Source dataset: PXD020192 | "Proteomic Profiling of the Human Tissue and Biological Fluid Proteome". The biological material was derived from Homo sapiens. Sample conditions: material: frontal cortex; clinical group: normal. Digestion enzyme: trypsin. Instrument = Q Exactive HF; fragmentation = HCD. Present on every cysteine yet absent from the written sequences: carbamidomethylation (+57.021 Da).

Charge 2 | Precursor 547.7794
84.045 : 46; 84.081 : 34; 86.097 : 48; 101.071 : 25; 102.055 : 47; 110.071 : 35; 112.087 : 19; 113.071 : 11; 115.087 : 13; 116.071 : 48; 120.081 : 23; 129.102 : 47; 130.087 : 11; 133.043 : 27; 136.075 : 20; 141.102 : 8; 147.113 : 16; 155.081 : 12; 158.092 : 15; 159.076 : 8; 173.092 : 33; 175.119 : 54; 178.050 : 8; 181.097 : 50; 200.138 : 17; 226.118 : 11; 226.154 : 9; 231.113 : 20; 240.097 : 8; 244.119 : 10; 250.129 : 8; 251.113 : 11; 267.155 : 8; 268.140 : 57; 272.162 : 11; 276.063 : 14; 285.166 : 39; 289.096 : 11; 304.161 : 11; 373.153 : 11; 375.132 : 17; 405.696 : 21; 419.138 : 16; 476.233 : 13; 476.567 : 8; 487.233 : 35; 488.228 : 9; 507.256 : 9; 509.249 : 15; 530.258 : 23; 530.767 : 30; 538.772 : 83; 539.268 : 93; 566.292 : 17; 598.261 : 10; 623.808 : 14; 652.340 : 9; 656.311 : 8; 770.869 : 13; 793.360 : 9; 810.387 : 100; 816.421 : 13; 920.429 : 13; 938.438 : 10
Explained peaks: 175.119 = y1 +R | 509.249 = y5 | 656.311 = y6 +F | 810.387 = y8 +PG | 405.696 = y8(2+) | 285.166 = b2 +QR | 920.429 = b9 | 158.092 = y1-17 | 793.360 = y8-17 | 267.155 = b2-18 | 268.140 = b2-17 | 101.071 = a1 | 538.772 = precursor-18(2+) | 539.268 = precursor-17(2+) | 84.045 = imm(Q-17) | 112.087 = imm(R-17) | 120.081 = imm(F) | 136.075 = imm(Y)
Call: QRPGFGYGGR (favoured, 65%) / other (outside chance, 35%)
Observed mass: 1093.544 Da